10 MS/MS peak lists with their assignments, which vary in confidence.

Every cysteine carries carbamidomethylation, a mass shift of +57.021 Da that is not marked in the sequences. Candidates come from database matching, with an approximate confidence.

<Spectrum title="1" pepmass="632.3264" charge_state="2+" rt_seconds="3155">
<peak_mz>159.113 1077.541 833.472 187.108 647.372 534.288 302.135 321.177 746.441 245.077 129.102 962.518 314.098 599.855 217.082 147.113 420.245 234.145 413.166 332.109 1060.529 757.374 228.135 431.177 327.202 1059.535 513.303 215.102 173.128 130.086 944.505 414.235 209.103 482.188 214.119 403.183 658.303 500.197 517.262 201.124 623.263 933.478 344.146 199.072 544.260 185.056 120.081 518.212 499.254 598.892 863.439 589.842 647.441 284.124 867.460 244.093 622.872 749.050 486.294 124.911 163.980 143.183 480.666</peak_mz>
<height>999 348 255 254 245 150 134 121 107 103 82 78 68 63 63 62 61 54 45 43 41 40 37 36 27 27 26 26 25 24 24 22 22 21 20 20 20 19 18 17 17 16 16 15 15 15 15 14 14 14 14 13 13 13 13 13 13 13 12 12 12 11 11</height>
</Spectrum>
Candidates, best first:
1) SVDESVLNVSSK (confidence 99%)
Monoisotopic mass: 1262.6354 Da | Precursor mass error: +2.2 ppm | Residues the ladder does not order: S1-V2
What each peak is:
  129.102 y1-H2O+
  130.086 y1-NH3+
  147.113 y1+
  159.113 a2+
  187.108 b2+
  199.072 internal-ES-H2O
  214.119 internal-NV
  215.102 internal-VD
  217.082 internal-ES
  228.135 internal-LN
  234.145 y2+
  245.077 internal-DE
  284.124 b3-H2O+
  302.135 b3+
  314.098 internal-DES-H2O
  321.177 y3+
  327.202 internal-VLN
  332.109 internal-DES
  344.146 internal-VDE
  403.183 a4+
  413.166 b4-H2O+
  414.235 internal-SVLN
  420.245 y4+
  431.177 b4+
  500.197 b5-H2O+
  517.262 y5-NH3+
  518.212 b5+
  534.288 y5+
  647.372 y6+
  746.441 y7+
  833.472 y8+
  944.505 y9-H2O+
  962.518 y9+
  1059.535 y10-H2O+
  1077.541 y10+

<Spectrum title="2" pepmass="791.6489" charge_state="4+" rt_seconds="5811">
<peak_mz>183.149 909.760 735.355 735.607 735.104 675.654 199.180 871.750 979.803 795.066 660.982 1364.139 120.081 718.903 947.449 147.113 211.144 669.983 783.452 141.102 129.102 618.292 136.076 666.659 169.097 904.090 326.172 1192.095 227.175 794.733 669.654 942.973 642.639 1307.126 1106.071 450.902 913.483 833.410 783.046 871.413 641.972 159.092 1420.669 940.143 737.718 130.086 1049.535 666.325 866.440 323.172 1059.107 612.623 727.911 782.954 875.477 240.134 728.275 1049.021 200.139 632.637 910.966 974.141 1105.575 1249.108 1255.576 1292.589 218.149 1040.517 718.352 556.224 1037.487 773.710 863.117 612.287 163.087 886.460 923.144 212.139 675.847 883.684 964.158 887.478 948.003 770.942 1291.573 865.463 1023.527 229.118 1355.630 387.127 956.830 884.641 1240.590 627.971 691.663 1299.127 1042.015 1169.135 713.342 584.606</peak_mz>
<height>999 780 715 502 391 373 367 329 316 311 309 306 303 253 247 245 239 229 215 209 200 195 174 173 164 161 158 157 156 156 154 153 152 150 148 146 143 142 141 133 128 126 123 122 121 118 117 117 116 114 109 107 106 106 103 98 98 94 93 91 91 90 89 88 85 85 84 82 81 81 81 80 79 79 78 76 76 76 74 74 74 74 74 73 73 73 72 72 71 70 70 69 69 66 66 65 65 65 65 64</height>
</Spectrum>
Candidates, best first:
1) ILPIDDDGDINVIASFDRRGDNVYTGNAK (confidence 90%)
Monoisotopic mass: 3162.5582 Da | Precursor mass error: +2.6 ppm | Organism: Trichoplusia ni | Residues the ladder does not order: G8-D9, N11-D17, R18-D21, N22-N27
What each peak is:
  120.081 imm F
  129.102 y1-H2O+
  130.086 y1-NH3+
  136.076 imm Y
  147.113 y1+
  199.180 a2+
  200.139 y2-H2O+
  218.149 y2+
  227.175 b2+
  326.172 internal-PID
  450.902 y12+++
  556.224 internal-PIDDD
  675.847 y12++
  735.104 y27++++
  735.355 y7-NH3+
  794.733 y22+++
  795.066 y22+++ isotope
  866.440 y8+
  871.413 y24+++
  871.750 y24+++ isotope
  909.760 y25+++
  947.449 y26+++
  979.803 y27+++
  1040.517 y19-NH3++
  1049.021 y19++
  1105.575 y20++
  1106.071 y20++ isotope
  1240.590 y23-NH3++
  1249.108 y23++
  1355.630 y25-NH3++
  1364.139 y25++
  1420.669 y26++

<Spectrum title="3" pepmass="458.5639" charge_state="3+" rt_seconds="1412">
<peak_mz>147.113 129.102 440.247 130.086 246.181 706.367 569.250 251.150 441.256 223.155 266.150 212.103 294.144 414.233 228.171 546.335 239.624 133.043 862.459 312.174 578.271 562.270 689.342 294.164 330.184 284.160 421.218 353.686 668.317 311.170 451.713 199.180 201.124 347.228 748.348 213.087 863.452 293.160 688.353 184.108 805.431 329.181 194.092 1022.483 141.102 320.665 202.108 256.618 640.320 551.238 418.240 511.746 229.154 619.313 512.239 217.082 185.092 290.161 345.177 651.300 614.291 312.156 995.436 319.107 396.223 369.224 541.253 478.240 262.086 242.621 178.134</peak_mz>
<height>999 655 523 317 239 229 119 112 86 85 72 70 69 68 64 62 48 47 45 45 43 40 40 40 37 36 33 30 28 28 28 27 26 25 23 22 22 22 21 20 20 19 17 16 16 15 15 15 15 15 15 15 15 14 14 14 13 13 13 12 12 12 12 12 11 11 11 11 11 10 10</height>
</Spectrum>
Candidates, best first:
1) HLTCGVCGRVSK (confidence 98%)
Monoisotopic mass: 1372.6704 Da | Precursor mass error: -0.4 ppm | Organism: Trichoplusia ni | Residues the ladder does not order: H1-L2, G8-S11
What each peak is:
  129.102 y1-H2O+
  130.086 y1-NH3+
  133.043 imm C(cam)
  147.113 y1+
  223.155 a2+
  251.150 b2+
  256.618 b4++
  262.086 internal-TC
  319.107 internal-TCG
  345.177 y6-NH3++
  353.686 y6++
  511.746 y9++
  512.239 b9-H2O++
  541.253 a5+
  546.335 y5+
  551.238 b5-H2O+
  562.270 y10++
  569.250 b5+
  614.291 b11++
  640.320 a6+
  668.317 b6+
  688.353 y6-H2O+
  689.342 y6-NH3+
  706.367 y6+
  805.431 y7+
  862.459 y8+
  1022.483 y9+

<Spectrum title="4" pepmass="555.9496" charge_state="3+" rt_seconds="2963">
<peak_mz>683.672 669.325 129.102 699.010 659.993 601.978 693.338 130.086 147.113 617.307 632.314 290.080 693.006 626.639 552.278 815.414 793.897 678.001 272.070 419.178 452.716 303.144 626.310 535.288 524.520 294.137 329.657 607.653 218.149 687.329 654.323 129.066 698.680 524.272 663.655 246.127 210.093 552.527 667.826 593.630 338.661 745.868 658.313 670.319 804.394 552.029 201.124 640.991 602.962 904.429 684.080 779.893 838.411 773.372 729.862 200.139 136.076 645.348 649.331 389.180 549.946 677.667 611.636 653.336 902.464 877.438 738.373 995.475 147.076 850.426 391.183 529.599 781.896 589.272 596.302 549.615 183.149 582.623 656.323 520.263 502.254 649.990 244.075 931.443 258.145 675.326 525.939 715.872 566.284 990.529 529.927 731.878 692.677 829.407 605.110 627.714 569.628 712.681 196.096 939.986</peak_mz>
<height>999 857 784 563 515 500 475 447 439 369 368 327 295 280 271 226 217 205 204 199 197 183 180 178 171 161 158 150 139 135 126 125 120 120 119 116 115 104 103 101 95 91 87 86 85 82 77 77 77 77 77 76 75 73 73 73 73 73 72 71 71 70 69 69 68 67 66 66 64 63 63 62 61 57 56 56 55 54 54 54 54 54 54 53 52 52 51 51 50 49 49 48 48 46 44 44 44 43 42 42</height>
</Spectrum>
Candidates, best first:
1) HSGHVSALDINPYQK (confidence 99%)
Monoisotopic mass: 1664.8271 Da | Precursor mass error: -0.1 ppm | Organism: Trichoplusia ni | Residues the ladder does not order: H1-H4, V5-S6, P12-Q14
What each peak is:
  129.102 y1-H2O+
  130.086 y1-NH3+
  136.076 imm Y
  147.113 y1+
  210.093 b4++
  258.145 y2-NH3+
  294.137 b6-H2O++
  303.144 b6++
  329.657 b7-H2O++
  338.661 b7++
  389.180 internal-PYQ
  391.183 a4+
  419.178 b4+
  452.716 b9++
  535.288 y4+
  549.946 precursor-H2O+++
  566.284 b11++
  649.331 y5+
  687.329 b13-H2O++
  877.438 y7+
  904.429 b9+
  990.529 y8+

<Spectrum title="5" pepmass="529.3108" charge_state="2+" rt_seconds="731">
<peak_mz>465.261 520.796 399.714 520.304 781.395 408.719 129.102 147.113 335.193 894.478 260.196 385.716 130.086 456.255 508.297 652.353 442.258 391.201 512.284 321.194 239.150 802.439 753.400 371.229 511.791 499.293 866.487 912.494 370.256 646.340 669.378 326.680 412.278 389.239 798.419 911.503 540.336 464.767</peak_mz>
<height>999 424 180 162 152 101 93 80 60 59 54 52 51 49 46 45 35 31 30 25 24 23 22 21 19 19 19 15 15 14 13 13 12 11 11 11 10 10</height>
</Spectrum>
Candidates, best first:
1) VRRQEELK (confidence 99%)
Monoisotopic mass: 1056.6040 Da | Precursor mass error: +2.9 ppm | Organism: Trichoplusia ni | Residues the ladder does not order: V1-R2
What each peak is:
  129.102 y1-H2O+
  130.086 y1-NH3+
  147.113 y1+
  239.150 b2-NH3+
  260.196 y2+
  326.680 b5-NH3++
  335.193 b5++
  371.229 y3-H2O+
  389.239 y3+
  391.201 b6-NH3++
  399.714 b6++
  412.278 b3+
  456.255 b7++
  520.304 precursor-H2O++
  520.796 precursor-NH3++
  540.336 b4+
  646.340 y5+
  652.353 b5-NH3+
  669.378 b5+
  781.395 b6-NH3+
  798.419 b6+
  802.439 y6+
  894.478 b7-NH3+
  911.503 b7+

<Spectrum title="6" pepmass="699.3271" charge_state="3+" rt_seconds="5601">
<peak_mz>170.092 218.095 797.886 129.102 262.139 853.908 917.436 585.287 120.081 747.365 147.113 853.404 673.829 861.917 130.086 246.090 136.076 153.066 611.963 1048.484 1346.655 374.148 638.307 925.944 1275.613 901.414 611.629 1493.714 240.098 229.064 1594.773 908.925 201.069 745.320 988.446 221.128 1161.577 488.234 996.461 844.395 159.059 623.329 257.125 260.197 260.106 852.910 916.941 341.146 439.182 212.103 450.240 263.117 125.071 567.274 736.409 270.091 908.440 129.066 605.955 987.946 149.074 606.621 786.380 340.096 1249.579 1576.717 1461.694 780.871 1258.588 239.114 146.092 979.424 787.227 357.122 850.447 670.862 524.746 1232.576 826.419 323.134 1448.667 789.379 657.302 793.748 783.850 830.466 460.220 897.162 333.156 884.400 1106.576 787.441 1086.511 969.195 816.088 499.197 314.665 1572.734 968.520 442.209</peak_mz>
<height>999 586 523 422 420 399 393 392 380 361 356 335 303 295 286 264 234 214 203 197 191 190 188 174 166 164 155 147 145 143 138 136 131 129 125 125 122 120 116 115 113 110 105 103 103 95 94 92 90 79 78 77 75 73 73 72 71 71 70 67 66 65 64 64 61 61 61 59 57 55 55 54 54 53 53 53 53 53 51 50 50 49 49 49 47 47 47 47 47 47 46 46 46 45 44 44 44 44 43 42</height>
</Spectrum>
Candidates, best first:
1) NMQQTFANLFRCPPEDK (confidence 99%)
Monoisotopic mass: 2094.9615 Da | Precursor mass error: -1.0 ppm | Organism: Trichoplusia ni | Residues the ladder does not order: N1-M2
What each peak is:
  120.081 imm F
  129.102 y1-H2O+
  130.086 y1-NH3+
  147.113 y1+
  218.095 a2+
  229.064 b2-NH3+
  246.090 b2+
  257.125 internal-QQ
  260.106 internal-MQ
  262.139 y2+
  333.156 internal-FAN
  357.122 b3-NH3+
  374.148 b3+
  439.182 internal-PPED
  442.209 y7-H2O++
  488.234 y4+
  524.746 y8++
  567.274 y5-H2O+
  585.287 y5+
  638.307 y10++
  673.829 y11++
  745.320 y6+
  747.365 y12++
  789.379 y13-NH3++
  797.886 y13++
  844.395 b14-H2O++
  852.910 y14-H2O++
  853.404 b14++
  853.908 b14++ isotope
  861.917 y14++
  884.400 y7-NH3+
  901.414 y7+
  908.925 b15-H2O++
  916.941 y15-H2O++
  917.436 y15-NH3++
  925.944 y15++
  1048.484 b9+
  1161.577 y9+
  1258.588 y10-NH3+
  1275.613 y10+
  1346.655 y11+
  1493.714 y12+
  1594.773 y13+

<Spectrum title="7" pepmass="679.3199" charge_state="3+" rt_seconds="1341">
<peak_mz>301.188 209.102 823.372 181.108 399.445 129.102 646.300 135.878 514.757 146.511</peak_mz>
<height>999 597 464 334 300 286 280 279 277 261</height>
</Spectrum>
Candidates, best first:
1) HAQDSLGNQGPSGKGDGEPGK (confidence 60%)
What each peak is:
  129.102 y1-H2O+
  181.108 a2+
  209.102 b2+
  301.188 y3+
  514.757 y11++
  823.372 b8+

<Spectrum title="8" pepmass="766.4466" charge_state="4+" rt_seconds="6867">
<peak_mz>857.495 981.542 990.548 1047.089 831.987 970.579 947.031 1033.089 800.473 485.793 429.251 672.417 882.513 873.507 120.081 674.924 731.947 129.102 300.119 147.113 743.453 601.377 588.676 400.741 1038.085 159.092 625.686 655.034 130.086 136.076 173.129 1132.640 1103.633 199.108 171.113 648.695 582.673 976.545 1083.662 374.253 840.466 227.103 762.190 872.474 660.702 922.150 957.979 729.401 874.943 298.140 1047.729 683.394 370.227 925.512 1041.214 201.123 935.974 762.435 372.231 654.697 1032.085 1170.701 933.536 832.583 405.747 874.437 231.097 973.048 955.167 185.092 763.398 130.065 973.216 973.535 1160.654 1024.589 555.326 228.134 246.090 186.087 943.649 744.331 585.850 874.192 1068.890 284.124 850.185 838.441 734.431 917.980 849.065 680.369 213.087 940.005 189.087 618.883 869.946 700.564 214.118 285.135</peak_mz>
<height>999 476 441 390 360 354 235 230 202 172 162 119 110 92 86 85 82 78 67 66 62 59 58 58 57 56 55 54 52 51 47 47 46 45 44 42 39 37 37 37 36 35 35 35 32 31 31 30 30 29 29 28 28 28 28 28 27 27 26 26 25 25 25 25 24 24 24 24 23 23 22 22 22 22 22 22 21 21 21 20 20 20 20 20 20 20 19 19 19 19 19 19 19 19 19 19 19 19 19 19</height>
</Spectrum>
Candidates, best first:
1) ERLIVQAVGRILNAETESIIGGAANIRAK (confidence 90%)
Monoisotopic mass: 3061.7360 Da | Precursor mass error: +6.9 ppm | Residues the ladder does not order: E1-Q6, V8-L12, A14-E15, N25-I26, R27-A28
What each peak is:
  129.102 y1-H2O+
  130.086 y1-NH3+
  147.113 y1+
  171.113 internal-AV
  186.087 internal-NA
  201.123 y2-NH3+
  213.087 internal-ET-H2O
  228.134 internal-VQ
  231.097 internal-ET
  370.227 b6++
  372.231 y7++
  374.253 y3+
  400.741 y8++
  405.747 b7++
  429.251 y9++
  485.793 y10++
  585.850 y12++
  588.676 b16+++
  601.377 y5+
  660.702 b18+++
  672.417 y6+
  674.924 b12++
  731.947 b13++
  743.453 y7+
  762.190 precursor-NH3++++
  762.435 precursor-NH3++++ isotope
  800.473 y8+
  831.987 b15++
  840.466 y9-NH3+
  857.495 y9+
  873.507 b16-H2O++
  882.513 b16++
  947.031 b17++
  970.579 y10+
  981.542 b18-H2O++
  990.548 b18++
  1038.085 b19-H2O++
  1047.089 b19++
  1083.662 y11+
  1103.633 b20++
  1160.654 b22++
  1170.701 y12+

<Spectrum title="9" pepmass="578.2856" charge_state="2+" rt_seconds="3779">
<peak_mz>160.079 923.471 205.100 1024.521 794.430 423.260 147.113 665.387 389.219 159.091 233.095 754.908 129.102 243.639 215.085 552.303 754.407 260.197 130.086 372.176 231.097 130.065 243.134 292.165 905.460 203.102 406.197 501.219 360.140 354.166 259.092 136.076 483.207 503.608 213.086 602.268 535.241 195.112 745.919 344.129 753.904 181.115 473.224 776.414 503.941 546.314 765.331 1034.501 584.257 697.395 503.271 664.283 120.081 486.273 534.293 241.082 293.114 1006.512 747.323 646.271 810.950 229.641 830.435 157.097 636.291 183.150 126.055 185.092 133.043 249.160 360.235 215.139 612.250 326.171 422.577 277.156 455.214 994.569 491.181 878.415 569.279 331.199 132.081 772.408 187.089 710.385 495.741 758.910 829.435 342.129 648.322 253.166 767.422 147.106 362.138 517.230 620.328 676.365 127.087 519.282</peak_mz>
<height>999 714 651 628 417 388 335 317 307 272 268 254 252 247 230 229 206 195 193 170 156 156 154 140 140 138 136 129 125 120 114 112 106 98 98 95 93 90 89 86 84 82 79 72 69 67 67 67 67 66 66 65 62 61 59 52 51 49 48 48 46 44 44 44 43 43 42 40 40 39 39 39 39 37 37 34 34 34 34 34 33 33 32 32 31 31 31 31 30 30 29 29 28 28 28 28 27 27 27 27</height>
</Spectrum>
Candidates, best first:
1) MTEELEYLK (confidence 99%)
Monoisotopic mass: 1154.5529 Da | Precursor mass error: +3.2 ppm | Organism: Trichoplusia ni | Residues the ladder does not order: none
What each peak is:
  129.102 y1-H2O+
  130.086 y1-NH3+
  136.076 imm Y
  147.113 y1+
  203.102 internal-TE-CO
  205.100 a2+
  213.086 internal-TE-H2O
  215.085 b2-H2O+
  215.139 internal-EL-CO
  231.097 internal-TE
  233.095 b2+
  241.082 internal-EE-H2O
  243.134 internal-EL
  249.160 internal-YL-CO
  259.092 internal-EE
  260.197 y2+
  277.156 internal-YL
  293.114 internal-EY
  342.129 internal-TEE-H2O
  344.129 b3-H2O+
  354.166 internal-EEL-H2O
  360.140 internal-TEE
  362.138 b3+
  372.176 internal-EEL
  406.197 internal-LEY
  423.260 y3+
  473.224 internal-TEEL
  491.181 b4+
  501.219 internal-EELE
  519.282 internal-LEYL
  534.293 y4-H2O+
  535.241 internal-ELEY
  552.303 y4+
  569.279 precursor-H2O++
  665.387 y5+
  776.414 y6-H2O+
  794.430 y6+
  905.460 y7-H2O+
  923.471 y7+
  1006.512 y8-H2O+
  1024.521 y8+

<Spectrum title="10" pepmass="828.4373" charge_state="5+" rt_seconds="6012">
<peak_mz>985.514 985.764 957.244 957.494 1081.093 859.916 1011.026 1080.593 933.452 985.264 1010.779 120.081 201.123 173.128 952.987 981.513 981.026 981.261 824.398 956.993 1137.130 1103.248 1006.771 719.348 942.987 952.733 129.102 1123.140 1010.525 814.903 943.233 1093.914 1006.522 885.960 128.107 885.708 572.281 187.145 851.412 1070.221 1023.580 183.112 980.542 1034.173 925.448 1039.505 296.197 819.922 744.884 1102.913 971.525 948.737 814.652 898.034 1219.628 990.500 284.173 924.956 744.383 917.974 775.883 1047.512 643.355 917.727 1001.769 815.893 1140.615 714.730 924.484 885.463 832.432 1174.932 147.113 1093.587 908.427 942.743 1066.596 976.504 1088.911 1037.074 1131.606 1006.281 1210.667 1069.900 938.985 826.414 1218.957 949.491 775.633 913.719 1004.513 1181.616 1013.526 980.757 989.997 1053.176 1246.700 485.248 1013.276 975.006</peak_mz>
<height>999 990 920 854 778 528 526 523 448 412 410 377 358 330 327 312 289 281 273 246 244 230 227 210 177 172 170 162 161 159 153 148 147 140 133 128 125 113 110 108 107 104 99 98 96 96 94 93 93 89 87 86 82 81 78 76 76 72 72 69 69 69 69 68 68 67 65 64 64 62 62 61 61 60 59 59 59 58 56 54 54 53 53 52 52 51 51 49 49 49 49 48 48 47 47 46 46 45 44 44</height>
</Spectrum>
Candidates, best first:
1) VTLGTQPTVLRSFRSLSTTNIFACSDRPTVIFSSNHK (confidence 90%)
Monoisotopic mass: 4137.1429 Da | Precursor mass error: +1.7 ppm | Organism: Trichoplusia ni | Residues the ladder does not order: V1-T2, L3-T19, S25-D26, R27-T29, S34-N35
What each peak is:
  120.081 imm F
  129.102 y1-H2O+
  147.113 y1+
  173.128 a2+
  183.112 b2-H2O+
  201.123 b2+
  284.173 y2+
  296.197 b3-H2O+
  485.248 y4+
  572.281 y5+
  643.355 y11++
  719.348 y6+
  744.383 y13++
  744.884 y13++ isotope
  815.893 y14-NH3++
  824.398 y14++
  832.432 y7+
  851.412 y15-NH3++
  859.916 y15++
  933.452 y16++
  989.997 y17++
  990.500 y17++ isotope
  1023.580 b19++
  1069.900 b29+++
  1080.593 b20++
  1081.093 b20++ isotope
  1102.913 b30+++
  1103.248 b30+++ isotope
  1137.130 b21++
  1140.615 b31+++
  1210.667 b22++

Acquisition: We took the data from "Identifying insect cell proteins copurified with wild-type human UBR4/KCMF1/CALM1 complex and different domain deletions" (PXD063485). Species: Trichoplusia ni. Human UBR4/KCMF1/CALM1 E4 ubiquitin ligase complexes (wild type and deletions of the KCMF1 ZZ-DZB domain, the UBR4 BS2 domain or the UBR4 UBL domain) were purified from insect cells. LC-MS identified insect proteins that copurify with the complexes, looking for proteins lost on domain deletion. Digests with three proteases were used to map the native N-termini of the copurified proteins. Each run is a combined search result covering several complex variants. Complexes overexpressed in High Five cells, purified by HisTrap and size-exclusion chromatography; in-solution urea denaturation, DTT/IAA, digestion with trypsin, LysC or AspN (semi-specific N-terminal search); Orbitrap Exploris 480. Experimental condition: strain: High Five cells; material: purified recombinant human UBR4/KCMF1/CALM1 complex with copurified insect proteins; extract: HisTrap affinity and size-exclusion purification. The digest was prepared with trypsin. Acquired on Orbitrap Exploris 480 with HCD.